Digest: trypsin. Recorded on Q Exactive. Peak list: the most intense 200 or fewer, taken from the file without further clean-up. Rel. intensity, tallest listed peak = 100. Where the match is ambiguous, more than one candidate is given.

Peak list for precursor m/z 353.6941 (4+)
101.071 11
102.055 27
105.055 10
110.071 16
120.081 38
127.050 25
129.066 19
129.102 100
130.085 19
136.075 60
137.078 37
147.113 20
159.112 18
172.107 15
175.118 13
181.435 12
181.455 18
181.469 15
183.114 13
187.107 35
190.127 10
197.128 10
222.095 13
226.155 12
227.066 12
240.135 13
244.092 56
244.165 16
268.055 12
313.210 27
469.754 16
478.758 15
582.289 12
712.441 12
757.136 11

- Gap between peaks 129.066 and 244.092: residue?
  gap=115.026; residue=aspartate (D); residue mass=115.027

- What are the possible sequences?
  AGDVLEDSPKRPK
Estimated probability: 99%

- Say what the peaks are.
  y1 147.113, y2 244.165, y5 2+ 313.210, y6 712.441, y8 2+ 478.758, b2 129.066, b3 244.092, y1-H2O 129.102, y1-NH3 130.085, y2-H2O 226.155, y8-H2O 2+ 469.754, a2 101.071, Imm-E 102.055

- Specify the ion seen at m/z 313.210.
  m/z 313.210 is assigned as y5 2+, that is, the last 5 residues (PKRPK), charge 2+.

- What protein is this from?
  Hepatoma-derived growth factor (Hdgf, P51859), residues 158 to 170.

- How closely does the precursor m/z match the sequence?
  The theoretical value, m/z 353.6939, yields a relative error of +0.4 ppm.

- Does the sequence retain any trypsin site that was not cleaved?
  Uncut after K10; total 1.